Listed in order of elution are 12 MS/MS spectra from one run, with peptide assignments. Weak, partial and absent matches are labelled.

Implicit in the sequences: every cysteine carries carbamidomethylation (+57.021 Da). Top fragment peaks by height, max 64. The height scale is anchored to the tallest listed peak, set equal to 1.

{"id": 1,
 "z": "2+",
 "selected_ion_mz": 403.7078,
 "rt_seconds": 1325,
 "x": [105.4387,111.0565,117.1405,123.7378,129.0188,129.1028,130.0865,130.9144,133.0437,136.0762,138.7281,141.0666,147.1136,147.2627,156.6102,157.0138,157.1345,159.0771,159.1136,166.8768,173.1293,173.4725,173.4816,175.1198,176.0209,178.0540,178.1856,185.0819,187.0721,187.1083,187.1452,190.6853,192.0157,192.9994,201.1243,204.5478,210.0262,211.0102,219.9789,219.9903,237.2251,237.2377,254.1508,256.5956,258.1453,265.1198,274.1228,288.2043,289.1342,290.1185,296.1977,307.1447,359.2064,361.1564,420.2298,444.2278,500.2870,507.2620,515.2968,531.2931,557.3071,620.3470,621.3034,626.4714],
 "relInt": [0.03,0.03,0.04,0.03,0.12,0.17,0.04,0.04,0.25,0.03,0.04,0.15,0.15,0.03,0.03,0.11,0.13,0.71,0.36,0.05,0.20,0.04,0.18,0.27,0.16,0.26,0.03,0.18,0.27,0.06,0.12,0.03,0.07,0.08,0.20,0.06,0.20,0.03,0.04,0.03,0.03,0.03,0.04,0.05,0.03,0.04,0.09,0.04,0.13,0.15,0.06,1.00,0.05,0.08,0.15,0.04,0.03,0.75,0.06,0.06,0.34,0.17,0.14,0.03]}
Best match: DAISICK
Confidence: fairly high
Mods: only the fixed ones
Elemental formula: C33H59N9O12S
Mass error: +0.8 ppm
Bonds covered: 5 of 6
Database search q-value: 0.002
From protein: HD domain protein (DVU_2903, Q727F2)
Protein positions: 7-13
Peak identities: y1-H2O (129.1028), y1-NH3 (130.0865), immonium C(cam) (133.0437), y1 (147.1136), a2 (159.0771), b2 (187.0721), y2-H2O (289.1342), y2-NH3 (290.1185), y2 (307.1447), internal SIC (361.1564), y3 (420.2298), y4 (507.2620), y5 (620.3470)

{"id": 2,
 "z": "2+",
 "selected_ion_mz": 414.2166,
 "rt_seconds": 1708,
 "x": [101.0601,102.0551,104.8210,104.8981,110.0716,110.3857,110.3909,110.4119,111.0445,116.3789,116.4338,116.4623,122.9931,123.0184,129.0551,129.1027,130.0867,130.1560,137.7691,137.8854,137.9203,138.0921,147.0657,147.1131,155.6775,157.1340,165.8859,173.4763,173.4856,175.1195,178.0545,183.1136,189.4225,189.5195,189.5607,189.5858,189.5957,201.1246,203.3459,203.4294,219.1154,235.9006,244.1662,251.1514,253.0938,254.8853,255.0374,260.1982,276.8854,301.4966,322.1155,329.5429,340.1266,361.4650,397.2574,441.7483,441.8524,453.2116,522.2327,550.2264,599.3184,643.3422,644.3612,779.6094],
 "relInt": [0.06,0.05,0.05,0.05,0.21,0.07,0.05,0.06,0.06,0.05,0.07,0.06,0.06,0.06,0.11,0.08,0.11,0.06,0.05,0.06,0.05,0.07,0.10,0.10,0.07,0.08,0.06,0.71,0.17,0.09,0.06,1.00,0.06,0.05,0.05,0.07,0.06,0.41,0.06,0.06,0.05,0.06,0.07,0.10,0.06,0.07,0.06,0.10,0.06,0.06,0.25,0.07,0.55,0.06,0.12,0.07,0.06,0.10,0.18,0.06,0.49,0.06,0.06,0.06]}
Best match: EVSDHLK
Confidence: low
Peak identities: a1 (102.0551), immonium H (110.0716), y1-H2O (129.1027), y1-NH3 (130.0867), y1 (147.1131), a2 (201.1246), y2 (260.1982), internal SDH-H2O (322.1155), internal SDH (340.1266), y3 (397.2574), internal SDHL (453.2116), b5-H2O (550.2264), y5 (599.3184)

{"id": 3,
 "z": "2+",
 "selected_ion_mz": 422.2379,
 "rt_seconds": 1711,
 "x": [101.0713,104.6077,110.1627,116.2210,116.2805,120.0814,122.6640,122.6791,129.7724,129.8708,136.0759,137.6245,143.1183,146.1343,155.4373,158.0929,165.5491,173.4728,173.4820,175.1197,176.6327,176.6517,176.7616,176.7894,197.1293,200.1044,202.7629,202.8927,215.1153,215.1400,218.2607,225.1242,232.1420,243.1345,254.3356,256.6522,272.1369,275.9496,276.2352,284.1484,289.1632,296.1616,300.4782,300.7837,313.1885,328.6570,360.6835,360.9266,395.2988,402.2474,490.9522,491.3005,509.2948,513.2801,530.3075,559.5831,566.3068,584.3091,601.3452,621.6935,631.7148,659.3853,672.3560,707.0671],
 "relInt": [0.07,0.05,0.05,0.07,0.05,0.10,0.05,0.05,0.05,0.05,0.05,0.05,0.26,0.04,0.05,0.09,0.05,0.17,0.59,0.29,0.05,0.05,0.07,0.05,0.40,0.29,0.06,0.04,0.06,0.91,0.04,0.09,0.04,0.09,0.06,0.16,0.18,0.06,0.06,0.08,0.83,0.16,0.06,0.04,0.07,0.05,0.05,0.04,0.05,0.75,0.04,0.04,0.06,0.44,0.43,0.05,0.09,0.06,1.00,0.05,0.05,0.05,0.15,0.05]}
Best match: ELAQLGGR
Confidence: high
Mods: none
Elemental formula: C35H62N12O12
Mass error: +0.3 ppm
Bonds covered: 6 of 7
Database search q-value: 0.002
From protein: Aldehyde dehydrogenase (NADP) family protein (DVU_3294, Q725Y0)
Protein positions: 99-106
Peak identities: immonium Q (101.0713), y1-NH3 (158.0929), y1 (175.1197), internal AQ (200.1044), y2-NH3 (215.1153), a2 (215.1400), b2-H2O (225.1242), y2 (232.1420), b2 (243.1345), y3-NH3 (272.1369), y3 (289.1632), b3-H2O (296.1616), internal LAQ (313.1885), y4 (402.2474), y5-NH3 (513.2801), y5 (530.3075), y6 (601.3452)

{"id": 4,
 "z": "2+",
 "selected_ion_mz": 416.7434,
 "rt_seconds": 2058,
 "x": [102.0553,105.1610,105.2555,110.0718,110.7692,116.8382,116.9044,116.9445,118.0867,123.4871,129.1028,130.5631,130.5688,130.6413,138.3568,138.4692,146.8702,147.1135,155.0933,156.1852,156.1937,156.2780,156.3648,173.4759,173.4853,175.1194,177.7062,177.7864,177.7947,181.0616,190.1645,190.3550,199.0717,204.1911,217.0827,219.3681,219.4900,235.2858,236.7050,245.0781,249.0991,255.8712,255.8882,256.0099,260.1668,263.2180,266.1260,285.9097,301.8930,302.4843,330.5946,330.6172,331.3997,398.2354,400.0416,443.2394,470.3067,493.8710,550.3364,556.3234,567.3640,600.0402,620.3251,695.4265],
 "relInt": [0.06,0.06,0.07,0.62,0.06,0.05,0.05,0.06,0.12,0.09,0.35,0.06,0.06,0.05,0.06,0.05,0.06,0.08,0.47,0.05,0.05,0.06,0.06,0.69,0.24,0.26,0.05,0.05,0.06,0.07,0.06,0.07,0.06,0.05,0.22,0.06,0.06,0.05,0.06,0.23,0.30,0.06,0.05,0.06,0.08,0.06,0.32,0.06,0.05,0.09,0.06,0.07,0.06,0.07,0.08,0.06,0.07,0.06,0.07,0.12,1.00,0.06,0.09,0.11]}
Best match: HQPPVVR
Confidence: medium
Peak identities: immonium H (110.0718), y1 (175.1194), b2-NH3 (249.0991), b2 (266.1260), y4 (470.3067), y5-NH3 (550.3364), y5 (567.3640), y6 (695.4265)

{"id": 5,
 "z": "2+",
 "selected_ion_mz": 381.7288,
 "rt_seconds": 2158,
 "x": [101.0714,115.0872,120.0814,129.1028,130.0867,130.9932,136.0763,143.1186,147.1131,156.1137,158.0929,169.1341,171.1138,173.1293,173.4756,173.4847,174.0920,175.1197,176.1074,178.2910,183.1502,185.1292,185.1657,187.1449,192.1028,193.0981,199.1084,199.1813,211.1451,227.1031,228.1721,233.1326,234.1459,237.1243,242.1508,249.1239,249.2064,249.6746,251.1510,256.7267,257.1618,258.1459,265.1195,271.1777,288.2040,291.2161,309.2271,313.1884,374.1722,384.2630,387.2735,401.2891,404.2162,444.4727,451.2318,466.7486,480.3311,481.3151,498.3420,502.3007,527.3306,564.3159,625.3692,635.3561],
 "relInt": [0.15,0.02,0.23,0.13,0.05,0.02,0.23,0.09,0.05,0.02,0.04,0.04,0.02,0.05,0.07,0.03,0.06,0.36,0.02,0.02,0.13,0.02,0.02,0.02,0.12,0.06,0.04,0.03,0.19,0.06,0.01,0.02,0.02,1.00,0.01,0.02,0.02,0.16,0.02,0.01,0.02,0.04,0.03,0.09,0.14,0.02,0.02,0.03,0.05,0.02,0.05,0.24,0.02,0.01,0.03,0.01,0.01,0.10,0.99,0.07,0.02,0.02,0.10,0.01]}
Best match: unknown

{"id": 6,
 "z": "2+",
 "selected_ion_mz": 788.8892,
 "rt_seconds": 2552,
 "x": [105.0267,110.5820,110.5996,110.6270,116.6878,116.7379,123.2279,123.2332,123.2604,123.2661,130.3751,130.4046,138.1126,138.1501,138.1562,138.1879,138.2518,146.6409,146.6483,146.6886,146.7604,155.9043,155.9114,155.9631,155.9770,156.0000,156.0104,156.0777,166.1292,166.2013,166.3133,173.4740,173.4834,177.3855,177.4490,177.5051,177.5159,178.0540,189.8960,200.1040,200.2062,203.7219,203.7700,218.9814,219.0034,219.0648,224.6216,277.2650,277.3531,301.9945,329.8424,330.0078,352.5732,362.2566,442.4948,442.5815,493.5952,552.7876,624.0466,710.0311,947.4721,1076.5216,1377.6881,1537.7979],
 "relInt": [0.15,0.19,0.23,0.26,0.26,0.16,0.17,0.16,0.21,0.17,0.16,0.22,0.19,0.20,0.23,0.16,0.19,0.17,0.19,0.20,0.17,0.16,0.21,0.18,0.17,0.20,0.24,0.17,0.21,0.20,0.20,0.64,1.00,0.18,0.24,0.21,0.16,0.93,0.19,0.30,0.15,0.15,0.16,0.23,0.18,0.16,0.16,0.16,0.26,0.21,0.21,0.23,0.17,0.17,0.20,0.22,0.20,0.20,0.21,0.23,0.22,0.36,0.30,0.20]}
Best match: AQSTIEADEAEALTK
Confidence: low
Peak identities: b2 (200.1040), y9 (947.4721), y10 (1076.5216), y13 (1377.6881)

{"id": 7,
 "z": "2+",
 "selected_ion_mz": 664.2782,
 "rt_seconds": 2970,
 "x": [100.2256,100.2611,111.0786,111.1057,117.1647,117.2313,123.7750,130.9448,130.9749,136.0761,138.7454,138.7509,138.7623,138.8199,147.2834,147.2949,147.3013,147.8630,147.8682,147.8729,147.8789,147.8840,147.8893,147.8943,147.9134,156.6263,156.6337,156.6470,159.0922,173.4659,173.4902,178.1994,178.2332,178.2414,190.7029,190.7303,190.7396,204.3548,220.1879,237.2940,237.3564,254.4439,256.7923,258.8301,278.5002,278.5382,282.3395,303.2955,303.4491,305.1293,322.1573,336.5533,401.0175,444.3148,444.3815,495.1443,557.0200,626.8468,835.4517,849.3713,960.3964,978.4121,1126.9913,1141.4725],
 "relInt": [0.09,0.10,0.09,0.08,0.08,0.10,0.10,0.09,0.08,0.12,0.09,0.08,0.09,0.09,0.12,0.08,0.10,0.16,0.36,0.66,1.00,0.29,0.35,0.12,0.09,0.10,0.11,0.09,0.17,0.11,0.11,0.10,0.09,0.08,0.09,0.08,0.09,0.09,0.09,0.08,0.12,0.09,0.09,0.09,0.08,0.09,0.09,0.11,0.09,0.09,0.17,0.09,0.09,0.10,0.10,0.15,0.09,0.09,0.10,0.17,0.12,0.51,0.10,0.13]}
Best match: not identified

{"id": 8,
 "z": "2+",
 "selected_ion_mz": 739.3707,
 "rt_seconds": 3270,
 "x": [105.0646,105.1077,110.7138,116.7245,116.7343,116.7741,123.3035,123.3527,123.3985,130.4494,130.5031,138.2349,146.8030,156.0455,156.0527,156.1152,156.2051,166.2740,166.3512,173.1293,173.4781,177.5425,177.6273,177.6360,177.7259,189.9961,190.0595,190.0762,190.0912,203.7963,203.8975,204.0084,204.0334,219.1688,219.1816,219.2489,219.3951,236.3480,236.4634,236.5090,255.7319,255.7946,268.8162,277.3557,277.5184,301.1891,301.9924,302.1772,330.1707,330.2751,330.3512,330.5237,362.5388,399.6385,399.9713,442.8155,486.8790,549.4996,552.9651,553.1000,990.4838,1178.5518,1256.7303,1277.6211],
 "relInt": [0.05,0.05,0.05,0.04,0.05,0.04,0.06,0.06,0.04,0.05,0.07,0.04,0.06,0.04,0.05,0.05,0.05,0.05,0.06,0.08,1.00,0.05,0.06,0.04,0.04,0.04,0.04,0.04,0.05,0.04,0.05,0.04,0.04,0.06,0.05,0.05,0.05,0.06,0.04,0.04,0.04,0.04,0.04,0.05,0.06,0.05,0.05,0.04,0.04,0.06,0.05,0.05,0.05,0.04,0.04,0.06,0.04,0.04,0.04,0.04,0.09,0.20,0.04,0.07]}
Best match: SIVGMTAETADQVR
Confidence: low
Peak identities: a2 (173.1293), y9 (990.4838), y11 (1178.5518), y12 (1277.6211)

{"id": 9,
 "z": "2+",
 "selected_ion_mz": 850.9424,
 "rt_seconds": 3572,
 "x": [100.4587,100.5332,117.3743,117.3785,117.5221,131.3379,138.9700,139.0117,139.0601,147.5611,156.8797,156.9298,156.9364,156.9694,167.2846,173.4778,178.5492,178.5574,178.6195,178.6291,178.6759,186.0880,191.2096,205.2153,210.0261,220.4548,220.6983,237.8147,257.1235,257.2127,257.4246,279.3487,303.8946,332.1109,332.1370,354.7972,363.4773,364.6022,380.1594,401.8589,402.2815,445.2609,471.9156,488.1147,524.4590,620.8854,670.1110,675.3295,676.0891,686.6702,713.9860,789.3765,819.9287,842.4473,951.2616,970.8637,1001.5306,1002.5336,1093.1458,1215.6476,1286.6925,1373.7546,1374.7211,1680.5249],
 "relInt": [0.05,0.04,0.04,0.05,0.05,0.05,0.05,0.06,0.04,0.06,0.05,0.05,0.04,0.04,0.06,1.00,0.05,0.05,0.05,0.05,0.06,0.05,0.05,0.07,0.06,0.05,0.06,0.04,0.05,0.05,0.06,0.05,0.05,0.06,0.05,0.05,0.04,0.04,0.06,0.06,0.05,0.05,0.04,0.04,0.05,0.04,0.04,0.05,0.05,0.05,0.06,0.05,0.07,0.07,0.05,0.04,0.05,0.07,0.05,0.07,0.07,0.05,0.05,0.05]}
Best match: QGAASATLVLNVEEGNK
Confidence: fairly high
Mods: none
Elemental formula: C71H121N21O27
Mass error: -2.3 ppm
Bonds covered: 7 of 16
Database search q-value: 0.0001
From protein: Outer membrane protein assembly factor BamA (bamA, Q729H8)
Protein positions: 195-211
Peak identities: b2 (186.0880), b3 (257.1235), y6 (675.3295), y7 (789.3765), precursor-NH3²⁺ (842.4473), y9 (1001.5306), y11 (1215.6476), y12 (1286.6925)

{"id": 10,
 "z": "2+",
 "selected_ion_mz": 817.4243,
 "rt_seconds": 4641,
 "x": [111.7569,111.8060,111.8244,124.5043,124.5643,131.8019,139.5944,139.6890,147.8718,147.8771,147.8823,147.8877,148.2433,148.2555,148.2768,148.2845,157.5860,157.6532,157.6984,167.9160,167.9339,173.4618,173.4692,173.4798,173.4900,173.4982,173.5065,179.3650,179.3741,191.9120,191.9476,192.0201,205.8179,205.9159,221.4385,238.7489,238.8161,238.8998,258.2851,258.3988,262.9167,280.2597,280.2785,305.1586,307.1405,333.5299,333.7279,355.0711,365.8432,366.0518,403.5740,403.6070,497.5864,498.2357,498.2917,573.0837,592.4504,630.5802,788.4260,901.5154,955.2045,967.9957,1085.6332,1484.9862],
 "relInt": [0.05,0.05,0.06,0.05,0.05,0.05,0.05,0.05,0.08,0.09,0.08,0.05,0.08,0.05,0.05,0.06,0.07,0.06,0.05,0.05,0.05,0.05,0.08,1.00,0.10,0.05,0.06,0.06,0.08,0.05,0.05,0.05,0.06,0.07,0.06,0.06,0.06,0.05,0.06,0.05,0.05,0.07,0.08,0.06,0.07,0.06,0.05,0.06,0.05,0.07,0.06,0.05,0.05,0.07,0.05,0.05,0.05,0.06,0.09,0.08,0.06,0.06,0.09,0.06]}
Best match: unidentified

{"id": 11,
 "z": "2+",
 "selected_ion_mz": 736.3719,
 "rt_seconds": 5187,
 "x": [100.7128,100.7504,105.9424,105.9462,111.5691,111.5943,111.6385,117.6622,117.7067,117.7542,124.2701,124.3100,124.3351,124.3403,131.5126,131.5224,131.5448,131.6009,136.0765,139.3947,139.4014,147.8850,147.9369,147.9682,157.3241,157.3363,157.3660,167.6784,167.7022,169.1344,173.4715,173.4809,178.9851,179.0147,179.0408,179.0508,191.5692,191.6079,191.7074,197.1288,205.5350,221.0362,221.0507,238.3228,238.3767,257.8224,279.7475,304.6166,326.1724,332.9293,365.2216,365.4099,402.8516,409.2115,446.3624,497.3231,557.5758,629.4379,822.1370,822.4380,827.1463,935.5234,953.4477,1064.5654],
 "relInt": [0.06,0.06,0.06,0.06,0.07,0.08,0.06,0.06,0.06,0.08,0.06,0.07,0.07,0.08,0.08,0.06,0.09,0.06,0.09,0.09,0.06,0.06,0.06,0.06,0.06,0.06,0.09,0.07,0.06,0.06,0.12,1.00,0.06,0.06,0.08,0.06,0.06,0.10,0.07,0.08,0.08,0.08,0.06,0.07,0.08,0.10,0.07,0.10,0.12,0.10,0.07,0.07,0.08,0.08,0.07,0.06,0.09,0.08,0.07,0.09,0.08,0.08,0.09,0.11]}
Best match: none found

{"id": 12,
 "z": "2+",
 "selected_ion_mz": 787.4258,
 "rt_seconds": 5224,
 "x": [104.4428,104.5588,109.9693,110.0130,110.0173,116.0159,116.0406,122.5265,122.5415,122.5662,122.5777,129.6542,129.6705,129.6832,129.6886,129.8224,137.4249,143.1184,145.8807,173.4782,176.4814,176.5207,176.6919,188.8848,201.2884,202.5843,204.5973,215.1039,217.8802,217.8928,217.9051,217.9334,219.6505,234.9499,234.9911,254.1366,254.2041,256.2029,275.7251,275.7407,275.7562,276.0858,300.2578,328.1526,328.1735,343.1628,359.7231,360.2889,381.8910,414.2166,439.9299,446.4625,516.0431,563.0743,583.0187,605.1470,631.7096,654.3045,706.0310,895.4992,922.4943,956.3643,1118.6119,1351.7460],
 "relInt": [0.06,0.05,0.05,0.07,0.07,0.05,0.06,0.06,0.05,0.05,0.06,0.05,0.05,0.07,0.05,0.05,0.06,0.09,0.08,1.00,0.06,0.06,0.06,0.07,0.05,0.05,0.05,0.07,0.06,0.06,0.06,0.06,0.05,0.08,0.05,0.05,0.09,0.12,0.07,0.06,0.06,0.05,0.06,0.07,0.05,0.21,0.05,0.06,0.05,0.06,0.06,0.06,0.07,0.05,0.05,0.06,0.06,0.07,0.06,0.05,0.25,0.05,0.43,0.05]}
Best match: DVAGLPVPLSVDTYK
Confidence: medium
Peak identities: b2 (215.1039), b4 (343.1628), y8 (922.4943), y10 (1118.6119)

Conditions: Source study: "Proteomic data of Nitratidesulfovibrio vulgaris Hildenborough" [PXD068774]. The sample was prepared from Nitratidesulfovibrio vulgaris str. Hildenborough. The sample: strain: Hildenborough DSM 644; material: whole cell pellet; treatment: no sulfamethoxazole; dose: 0 µM; medium: hydrogen, acetate, sulfate; time: day 31, late stationary phase; extract: tryptic digest of crude extract. Protein digestion was performed with trypsin. Fragment spectra were generated by HCD and measured on Orbitrap Fusion.